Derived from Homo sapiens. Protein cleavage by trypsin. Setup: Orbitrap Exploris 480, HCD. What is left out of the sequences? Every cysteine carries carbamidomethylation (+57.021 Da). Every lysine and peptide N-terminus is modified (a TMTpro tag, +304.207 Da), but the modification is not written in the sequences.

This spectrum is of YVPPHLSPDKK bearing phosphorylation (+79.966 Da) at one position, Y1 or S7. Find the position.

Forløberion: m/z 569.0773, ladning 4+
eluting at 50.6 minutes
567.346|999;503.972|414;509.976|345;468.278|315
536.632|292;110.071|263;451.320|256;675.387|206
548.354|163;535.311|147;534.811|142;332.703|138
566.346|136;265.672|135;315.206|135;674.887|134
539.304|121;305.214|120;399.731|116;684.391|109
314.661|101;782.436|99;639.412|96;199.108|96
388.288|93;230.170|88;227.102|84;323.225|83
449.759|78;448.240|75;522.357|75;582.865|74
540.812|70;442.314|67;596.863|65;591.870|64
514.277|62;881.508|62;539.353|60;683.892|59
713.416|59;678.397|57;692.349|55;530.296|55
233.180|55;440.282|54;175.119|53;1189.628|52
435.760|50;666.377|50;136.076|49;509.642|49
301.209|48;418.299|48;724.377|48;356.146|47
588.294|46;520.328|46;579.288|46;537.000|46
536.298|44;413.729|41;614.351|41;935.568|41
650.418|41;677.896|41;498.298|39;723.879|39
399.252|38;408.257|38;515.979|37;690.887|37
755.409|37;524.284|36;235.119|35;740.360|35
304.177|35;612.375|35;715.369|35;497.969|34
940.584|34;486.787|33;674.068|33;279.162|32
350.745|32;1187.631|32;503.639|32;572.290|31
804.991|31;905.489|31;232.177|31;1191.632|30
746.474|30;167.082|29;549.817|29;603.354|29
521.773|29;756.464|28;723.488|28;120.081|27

S7 is the modified position, so the peptide reads YVPPHLS[+79.9663]PDKK. Putting the modification on S7 matches b5++ at 449.759, b1 at 468.278 and b2 at 567.346; putting it on Y1 does not.

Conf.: 0.99
Marked peaks: 110.071 is immonium H | 136.076 is immonium Y | 305.214 is whole tag | 440.282 is a1 | 442.314 is y2++ | 449.759 is b5++ | 451.320 is y1 | 468.278 is b1 | 539.353 is a2 | 540.812 is b7-H3PO4++ | 548.354 is y4++ | 567.346 is b2 | 582.865 is y5-H3PO4++ | 639.412 is y6-H3PO4++ | 756.464 is y8-H3PO4++ | 804.991 is y9-H3PO4++